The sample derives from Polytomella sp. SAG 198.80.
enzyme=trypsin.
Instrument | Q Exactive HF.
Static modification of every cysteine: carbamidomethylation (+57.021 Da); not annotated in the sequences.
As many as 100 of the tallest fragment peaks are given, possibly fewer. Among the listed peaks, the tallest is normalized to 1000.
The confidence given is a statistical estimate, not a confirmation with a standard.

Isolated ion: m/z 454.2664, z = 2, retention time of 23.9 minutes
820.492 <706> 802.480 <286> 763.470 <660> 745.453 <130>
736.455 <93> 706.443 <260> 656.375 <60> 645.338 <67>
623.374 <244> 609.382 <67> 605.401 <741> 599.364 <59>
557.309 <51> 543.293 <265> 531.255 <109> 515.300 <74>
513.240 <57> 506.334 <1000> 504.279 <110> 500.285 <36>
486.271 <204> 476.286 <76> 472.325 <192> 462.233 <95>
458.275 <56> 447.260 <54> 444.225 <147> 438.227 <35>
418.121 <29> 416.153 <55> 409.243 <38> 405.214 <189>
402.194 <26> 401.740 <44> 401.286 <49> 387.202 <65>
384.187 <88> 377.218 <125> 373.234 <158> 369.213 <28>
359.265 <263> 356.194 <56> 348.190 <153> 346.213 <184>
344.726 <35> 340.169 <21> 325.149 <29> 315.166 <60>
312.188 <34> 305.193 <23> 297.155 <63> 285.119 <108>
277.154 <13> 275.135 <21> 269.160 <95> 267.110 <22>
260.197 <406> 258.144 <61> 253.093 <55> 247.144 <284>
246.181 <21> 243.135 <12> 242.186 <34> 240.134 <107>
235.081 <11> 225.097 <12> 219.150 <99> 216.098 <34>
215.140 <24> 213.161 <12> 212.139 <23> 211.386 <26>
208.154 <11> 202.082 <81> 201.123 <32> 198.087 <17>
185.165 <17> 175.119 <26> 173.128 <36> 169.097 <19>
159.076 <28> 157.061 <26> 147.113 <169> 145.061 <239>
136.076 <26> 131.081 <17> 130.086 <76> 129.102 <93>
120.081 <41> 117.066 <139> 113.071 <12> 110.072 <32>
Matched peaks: a2 = 117.066, imm F = 120.081, y1-18 = 129.102, y1-17 = 130.086, int. GT-28 = 131.081, b2 = 145.061, y1 = 147.113, int. GT = 159.076, int. TV-28 = 173.128, int. VL-28 = 185.165, int. GGT-18 = 198.087, int. TV = 201.123, b3 = 202.082, int. VL = 213.161, int. GGT = 216.098, int. VF-28 = 219.150, int. GTV-18 = 240.134, y2-18 = 242.186, int. VF = 247.144, int. GTV = 258.144, y2 = 260.197, b4-18 = 285.119, int. GGTV = 315.166, y6-18^2+ = 344.726, int. VFV = 346.213, int. TVF = 348.190, y3 = 359.265, y7-18^2+ = 373.234, b5-18 = 384.187, y8-18^2+ = 401.740, b5 = 402.194, int. GTVF = 405.214, int. TVFV = 447.260, y4 = 506.334, b6-18 = 531.255, y5 = 605.401, y6 = 706.443, y7-18 = 745.453, y7 = 763.470, y8-18 = 802.480, y8 = 820.492
Ranked matches:
1) SGGTVFVLK, probability 99%
Chemical formula: C42H70N10O12; Share of listed intensity explained: 70%; Cleavages seen: 8 of 8; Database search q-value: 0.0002; Protein match: Alpha-glucan water dikinase-like N-terminal Ig-like domain-containing protein (PPAR00522_LOCUS14156, A0A7S0V7M8); Stretches of unproven order: none